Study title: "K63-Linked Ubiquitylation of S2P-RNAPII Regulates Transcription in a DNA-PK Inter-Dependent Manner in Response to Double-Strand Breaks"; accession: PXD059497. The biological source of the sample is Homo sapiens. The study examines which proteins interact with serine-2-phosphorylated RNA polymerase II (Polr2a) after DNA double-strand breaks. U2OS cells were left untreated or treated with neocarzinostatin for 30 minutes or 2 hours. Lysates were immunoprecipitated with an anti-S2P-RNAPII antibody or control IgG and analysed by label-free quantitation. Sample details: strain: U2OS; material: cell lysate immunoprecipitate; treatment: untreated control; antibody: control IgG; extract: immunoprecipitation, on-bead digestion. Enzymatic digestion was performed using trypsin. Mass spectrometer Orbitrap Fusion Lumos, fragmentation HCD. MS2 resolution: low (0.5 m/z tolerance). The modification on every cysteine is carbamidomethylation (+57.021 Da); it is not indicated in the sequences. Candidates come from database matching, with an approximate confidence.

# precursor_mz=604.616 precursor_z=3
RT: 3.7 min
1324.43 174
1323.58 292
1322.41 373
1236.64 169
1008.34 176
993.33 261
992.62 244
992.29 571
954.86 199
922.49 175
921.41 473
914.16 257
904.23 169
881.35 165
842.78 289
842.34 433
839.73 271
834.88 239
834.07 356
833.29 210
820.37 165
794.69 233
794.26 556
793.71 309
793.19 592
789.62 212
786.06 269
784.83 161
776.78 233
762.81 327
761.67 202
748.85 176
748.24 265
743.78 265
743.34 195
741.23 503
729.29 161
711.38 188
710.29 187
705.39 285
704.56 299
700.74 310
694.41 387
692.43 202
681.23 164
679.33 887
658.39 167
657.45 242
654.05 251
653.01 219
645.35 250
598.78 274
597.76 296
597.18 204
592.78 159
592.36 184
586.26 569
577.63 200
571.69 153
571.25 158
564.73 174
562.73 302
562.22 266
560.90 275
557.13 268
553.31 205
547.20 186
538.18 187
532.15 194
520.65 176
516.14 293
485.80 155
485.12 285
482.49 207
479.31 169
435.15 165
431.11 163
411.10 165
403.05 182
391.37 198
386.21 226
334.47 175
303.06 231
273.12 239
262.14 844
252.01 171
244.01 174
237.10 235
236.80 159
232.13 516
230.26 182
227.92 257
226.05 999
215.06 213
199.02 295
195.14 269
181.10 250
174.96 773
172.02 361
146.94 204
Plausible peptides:
* KPTYSDKAQNCQESR, very strong, 99%
Monoisotopic mass: 1810.8268 Da
Bond coverage: 12 of 14
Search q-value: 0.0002
Source protein: CWF19-like protein 2 (CWF19L2, Q2TBE0)
Residues: 289-303
Observed mass: 1810.826 Da
Residues the ladder does not order: S5-D6, C11-Q12
Interpreted peaks: 226.05 b2; 679.33 y5; 262.14 y2; 174.96 y1; 793.19 y6; 992.29 y8; 921.41 y7; 842.34 y14^2+; 1322.41 y11; 793.71 y13^2+; 1323.58 y11 isotope; 560.90 y9^2+; 743.34 y12^2+; 711.38 b12^2+; 922.49 y7 isotope; 244.01 y2-H2O; 820.37 b7